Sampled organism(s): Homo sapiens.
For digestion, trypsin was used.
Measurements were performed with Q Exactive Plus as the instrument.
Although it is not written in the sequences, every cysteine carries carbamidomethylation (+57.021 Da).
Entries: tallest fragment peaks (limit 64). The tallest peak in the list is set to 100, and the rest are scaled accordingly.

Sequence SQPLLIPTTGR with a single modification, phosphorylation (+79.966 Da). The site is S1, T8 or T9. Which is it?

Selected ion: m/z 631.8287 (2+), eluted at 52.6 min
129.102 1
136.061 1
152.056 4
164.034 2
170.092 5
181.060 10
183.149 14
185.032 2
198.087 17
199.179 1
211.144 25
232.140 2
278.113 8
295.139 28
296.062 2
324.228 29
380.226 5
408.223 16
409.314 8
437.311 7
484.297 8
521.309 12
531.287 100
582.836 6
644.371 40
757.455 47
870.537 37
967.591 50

Putting the modification on S1 matches y5 at 531.287, y7 at 757.455 and y9 at 967.591; putting it on T8 does not. There is a fit between y5 at 531.287, y7 at 757.455 and y9 at 967.591 and S1, and none between y5 at 531.287, y7 at 757.455 and y9 at 967.591 and T9. With the modification at S1, the peptide reads S[+79.9663]QPLLIPTTGR.

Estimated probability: 99%
Peak annotations:
232.14 → y2
531.29 → y5
644.37 → y6
757.46 → y7
870.54 → y8
967.59 → y9
484.30 → y9^2
296.06 → b2
198.09 → b2-H3PO4
295.14 → b3-H3PO4
408.22 → b4-H3PO4
521.31 → b5-H3PO4
582.84 → p-H3PO4^2
183.15 → PL-CO internal
211.14 → PL internal
324.23 → PLL internal
437.31 → PLLI internal